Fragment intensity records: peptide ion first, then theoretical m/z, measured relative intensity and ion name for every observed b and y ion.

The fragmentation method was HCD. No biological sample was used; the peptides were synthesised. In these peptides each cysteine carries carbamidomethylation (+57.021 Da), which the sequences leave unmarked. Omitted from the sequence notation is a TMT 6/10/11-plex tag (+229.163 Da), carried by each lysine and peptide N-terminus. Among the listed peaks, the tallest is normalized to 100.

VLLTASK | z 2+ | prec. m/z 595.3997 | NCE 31
[861.561,100] <y6>
[814.524,17] <b6>
[748.477,59] <y5>
[727.492,19] <b5>
[656.454,30] <b4>
[635.393,87] <y4>
[555.407,57] <b3>
[534.345,39] <y3>
[463.308,27] <y2>
[442.323,66] <b2>
[376.276,35] <y1>
[329.239,85] <b1>

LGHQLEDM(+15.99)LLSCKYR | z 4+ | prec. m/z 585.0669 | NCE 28
[836.934,2] <y11++>
[780.392,5] <y10++>
[715.870,2] <y9++>
[584.839,100] <y7++>
[537.335,5] <b3>
[454.264,2] <b6++>
[389.742,5] <b5++>
[333.200,11] <b4++>

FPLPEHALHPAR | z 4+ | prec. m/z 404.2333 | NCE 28
[813.471,1] <b5>
[801.448,4] <y7>
[664.389,11] <y6>
[593.352,10] <y5>
[587.375,16] <b3>
[567.829,2] <b8++>
[514.275,48] <y9++>
[511.287,6] <b7++>
[480.268,11] <y4>
[475.768,4] <b6++>
[474.291,5] <b2>
[465.749,7] <y8++>
[401.228,32] <y7++>
[377.239,100] <b1>
[343.209,14] <y3>
[343.186,11] <y9+++>
[332.698,2] <y6++>
[267.821,1] <y7+++>
[246.156,3] <y2>
[240.638,1] <y4++>
[175.119,5] <y1>
[172.108,9] <y3++>